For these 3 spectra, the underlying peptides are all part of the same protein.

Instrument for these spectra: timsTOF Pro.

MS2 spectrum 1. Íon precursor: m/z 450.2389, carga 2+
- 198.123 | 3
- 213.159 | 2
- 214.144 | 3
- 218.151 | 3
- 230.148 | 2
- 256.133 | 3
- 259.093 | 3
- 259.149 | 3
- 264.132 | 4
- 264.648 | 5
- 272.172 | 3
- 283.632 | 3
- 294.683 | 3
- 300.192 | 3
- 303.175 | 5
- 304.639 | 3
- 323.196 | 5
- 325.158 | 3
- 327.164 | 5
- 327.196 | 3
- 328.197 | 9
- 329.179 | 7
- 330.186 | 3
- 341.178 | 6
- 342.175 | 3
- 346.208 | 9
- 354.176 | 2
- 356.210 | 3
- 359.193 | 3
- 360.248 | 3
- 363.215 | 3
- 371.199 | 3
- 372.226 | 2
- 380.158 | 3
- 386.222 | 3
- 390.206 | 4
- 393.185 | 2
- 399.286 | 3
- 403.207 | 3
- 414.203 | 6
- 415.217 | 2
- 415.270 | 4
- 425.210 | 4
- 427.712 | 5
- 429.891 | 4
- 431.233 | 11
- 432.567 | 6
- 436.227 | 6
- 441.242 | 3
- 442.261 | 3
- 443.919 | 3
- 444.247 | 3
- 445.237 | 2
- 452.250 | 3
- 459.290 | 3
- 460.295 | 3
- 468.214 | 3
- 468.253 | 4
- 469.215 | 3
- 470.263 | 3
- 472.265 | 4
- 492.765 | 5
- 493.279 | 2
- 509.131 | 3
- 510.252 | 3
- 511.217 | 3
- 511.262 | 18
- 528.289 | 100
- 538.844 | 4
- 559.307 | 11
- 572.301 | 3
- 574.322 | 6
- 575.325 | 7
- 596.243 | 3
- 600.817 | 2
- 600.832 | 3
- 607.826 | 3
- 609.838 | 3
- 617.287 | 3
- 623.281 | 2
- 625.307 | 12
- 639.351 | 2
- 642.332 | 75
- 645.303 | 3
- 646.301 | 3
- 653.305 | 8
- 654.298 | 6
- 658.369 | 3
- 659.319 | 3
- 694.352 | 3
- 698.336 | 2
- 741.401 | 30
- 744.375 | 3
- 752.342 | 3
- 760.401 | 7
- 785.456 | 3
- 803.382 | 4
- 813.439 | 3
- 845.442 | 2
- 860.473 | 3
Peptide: SAVNPQQR, confident
Assignments:
528.289	y4
642.332	y5
741.401	y6
511.262	y4-NH3
625.307	y5-NH3
431.233	y3
303.175	y2
264.648	y4^2
256.133	y4-NH3^2
371.199	y6^2
230.148	a3
354.176	b4-H2O

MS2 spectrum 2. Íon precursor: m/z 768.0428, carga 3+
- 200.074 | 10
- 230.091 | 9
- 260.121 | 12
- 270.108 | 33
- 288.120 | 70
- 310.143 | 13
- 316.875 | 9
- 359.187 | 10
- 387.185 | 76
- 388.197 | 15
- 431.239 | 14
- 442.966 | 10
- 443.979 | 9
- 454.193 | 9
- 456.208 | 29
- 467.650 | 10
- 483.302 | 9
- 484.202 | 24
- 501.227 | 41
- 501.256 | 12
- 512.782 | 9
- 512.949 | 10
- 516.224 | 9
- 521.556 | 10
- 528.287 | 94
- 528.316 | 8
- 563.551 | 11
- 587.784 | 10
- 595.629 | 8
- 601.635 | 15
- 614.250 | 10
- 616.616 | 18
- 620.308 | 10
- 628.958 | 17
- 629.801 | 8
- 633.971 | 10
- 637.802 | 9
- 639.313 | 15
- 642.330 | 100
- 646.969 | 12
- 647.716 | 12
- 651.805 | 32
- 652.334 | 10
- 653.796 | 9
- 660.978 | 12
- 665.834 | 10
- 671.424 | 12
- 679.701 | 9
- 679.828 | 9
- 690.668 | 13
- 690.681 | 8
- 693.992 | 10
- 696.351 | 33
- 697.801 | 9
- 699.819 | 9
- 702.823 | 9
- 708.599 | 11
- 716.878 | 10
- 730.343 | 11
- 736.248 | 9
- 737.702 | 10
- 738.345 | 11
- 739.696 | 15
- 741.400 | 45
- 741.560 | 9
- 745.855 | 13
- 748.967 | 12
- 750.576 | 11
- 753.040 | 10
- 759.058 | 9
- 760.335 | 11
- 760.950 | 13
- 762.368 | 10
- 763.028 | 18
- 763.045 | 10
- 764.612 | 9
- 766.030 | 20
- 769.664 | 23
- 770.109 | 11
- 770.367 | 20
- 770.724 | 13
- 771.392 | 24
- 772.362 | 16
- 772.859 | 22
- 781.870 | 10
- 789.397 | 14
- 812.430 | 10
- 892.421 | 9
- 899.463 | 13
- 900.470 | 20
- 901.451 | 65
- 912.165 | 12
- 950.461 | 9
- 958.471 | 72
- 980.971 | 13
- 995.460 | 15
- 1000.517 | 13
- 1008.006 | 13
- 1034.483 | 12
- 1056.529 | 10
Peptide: DTAVNPQQRYETSAVNPQQR, confident
Assignments:
642.330	y5
528.287	y4
387.185	b4
958.471	y16^2
288.120	b3
901.451	y15^2
741.400	y6
501.227	b5
270.108	b3-H2O
651.805	b11^2
484.202	b5-NH3
772.859	b14-NH3^2
772.362	b14-H2O^2
431.239	y3
745.855	b13^2
1008.006	y17^2
899.463	y8
1000.517	y9
260.121	a3
762.368	p-NH3^3
812.430	y7
637.802	y11-H2O^2

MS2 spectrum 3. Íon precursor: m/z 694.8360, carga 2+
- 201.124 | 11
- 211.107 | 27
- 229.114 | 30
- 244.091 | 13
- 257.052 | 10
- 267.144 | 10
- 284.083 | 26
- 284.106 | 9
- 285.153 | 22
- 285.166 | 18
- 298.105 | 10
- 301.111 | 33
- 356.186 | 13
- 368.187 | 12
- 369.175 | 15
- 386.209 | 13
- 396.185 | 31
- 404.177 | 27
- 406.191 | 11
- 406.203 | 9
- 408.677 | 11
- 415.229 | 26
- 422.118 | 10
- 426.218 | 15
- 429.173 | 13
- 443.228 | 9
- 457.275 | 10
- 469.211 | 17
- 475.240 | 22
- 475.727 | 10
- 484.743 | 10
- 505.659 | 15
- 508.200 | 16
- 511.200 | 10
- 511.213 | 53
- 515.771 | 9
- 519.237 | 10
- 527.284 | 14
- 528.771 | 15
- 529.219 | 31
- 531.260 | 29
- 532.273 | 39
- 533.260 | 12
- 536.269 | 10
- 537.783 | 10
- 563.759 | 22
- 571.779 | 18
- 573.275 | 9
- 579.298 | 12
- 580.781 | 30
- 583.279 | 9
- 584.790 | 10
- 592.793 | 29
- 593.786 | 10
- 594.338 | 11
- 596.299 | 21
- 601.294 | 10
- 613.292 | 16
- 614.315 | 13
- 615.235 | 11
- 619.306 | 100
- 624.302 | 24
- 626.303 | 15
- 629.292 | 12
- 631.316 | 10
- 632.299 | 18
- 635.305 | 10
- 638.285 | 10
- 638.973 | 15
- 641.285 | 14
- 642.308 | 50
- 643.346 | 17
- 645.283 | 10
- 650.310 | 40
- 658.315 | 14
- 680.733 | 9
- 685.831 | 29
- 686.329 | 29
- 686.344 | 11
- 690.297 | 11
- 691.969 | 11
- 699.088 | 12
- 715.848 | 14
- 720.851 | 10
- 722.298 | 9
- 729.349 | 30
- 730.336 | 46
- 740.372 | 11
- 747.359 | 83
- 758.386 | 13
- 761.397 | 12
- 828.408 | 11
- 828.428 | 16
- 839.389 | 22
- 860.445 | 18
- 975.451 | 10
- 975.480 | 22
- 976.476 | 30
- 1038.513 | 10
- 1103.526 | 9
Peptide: EVGQDIQSKAQDA, confident
Assignments:
619.306	y6
747.359	y7
511.213	b5-H2O
642.308	b6
730.336	y7-NH3
650.310	b12^2
532.273	y5
301.111	GQD internal
529.219	b5
396.185	b4-H2O
580.781	y11^2
729.349	y7-H2O
229.114	b2
686.329	p-NH3^2
592.793	b11^2
685.831	p-H2O^2
404.177	y4
211.107	b2-H2O
415.229	QSKA internal
624.302	b6-H2O
975.480	y9
285.153	VGQ internal
839.389	b8-H2O
860.445	y8
571.779	y11-H2O^2
528.771	b10^2
614.315	a6
244.091	QD internal
201.124	a2
1038.513	b10-H2O
601.294	y6-H2O
457.275	IQSK internal
484.743	b9-NH3^2
1103.526	y10

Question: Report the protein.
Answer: P24 oleosin-like (LOC101492171, A0A1S2XSP2, Cicer arietinum).

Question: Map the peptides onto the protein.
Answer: DTAVNPQQRYETSAVNPQQR (19-38), SAVNPQQR (31-38), EVGQDIQSKAQDA (172-184).

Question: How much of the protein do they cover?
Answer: 33 of the 203 residues, or 16%.